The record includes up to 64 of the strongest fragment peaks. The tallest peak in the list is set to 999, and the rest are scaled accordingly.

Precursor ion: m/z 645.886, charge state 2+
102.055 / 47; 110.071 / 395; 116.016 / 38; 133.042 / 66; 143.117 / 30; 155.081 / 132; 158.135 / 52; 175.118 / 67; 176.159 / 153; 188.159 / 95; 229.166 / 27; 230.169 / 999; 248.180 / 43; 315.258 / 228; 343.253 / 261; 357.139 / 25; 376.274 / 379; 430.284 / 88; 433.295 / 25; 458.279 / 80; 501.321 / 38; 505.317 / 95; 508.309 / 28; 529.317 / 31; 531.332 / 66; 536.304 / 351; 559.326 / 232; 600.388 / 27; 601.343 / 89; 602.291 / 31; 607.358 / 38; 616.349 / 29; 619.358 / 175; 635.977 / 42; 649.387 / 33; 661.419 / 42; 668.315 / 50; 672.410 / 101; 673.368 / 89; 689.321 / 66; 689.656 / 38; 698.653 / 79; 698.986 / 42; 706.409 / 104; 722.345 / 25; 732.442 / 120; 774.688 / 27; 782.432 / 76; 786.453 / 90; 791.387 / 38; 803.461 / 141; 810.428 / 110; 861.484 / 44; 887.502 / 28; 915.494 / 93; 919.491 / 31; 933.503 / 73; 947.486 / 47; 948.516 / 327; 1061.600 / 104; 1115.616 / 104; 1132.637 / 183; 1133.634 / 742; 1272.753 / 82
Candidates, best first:
1) (tmt)-ISEINEK(tmt) | 80%
2) (tmt)-LSELNEK(tmt) | 10%
3) (tmt)-ISELNEK(tmt) | 10%
Fragment matches (best match): Imm-E at 102.055, tag ion at 230.169, a1 at 315.258, b1 at 343.253, y1 at 376.274, b2 at 430.284, y2 at 505.317, a3 at 531.332, b3 at 559.326, y3-H2O at 601.343, y3 at 619.358, b4 at 672.410, y4 at 732.442, b5 at 786.453, y5 at 861.484, a6 at 887.502, b6 at 915.494, y6 at 948.516

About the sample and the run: This one is from Nematostella vectensis. Conditions of this sample: material: decellularized mesoglea (extracellular matrix). Proteins were cut into peptides with trypsin. Note that the instrument was Q Exactive.